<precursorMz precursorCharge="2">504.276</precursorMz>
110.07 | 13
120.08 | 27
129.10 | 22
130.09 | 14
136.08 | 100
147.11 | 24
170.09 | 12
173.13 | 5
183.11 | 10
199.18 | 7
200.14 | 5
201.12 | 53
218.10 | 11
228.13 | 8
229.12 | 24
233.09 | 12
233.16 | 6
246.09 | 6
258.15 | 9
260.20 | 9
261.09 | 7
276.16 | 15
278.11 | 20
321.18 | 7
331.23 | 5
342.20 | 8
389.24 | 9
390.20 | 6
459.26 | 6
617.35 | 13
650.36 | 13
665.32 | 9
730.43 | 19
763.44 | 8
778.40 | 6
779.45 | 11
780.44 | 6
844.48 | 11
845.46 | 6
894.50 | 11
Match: YNLIDIEK
How sure: high
Alternatives: -
Mods: none
Chemical formula: C46H74N10O15
Calculated mass: 1006.5335 Da
Bond coverage: 6 of 7
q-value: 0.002
Observed mass: 1006.537 Da
Matched peaks: 136.08 [immonium Y], 201.12 [int. ID-CO], 147.11 [y1], 229.12 [int. ID], 129.10 [y1-H2O], 278.11 [b2], 730.43 [y6], 276.16 [y2], 130.09 [y1-NH3], 617.35 [y5], 844.48 [y7], 258.15 [y2-H2O], 389.24 [y3], 342.20 [int. LID], 228.13 [int. NL], 261.09 [b2-NH3], 200.14 [int. NL-CO]

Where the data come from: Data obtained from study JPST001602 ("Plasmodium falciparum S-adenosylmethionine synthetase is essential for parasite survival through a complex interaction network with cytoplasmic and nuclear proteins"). The sample: organism: Plasmodium falciparum; strain: NF54; extract: streptavidin pull-down of biotinylated proteins; method: nanoLC-MS/MS Orbitrap Exploris 480 DDA positive mode. For digestion, trypsin was used. Fragmentation type: HCD.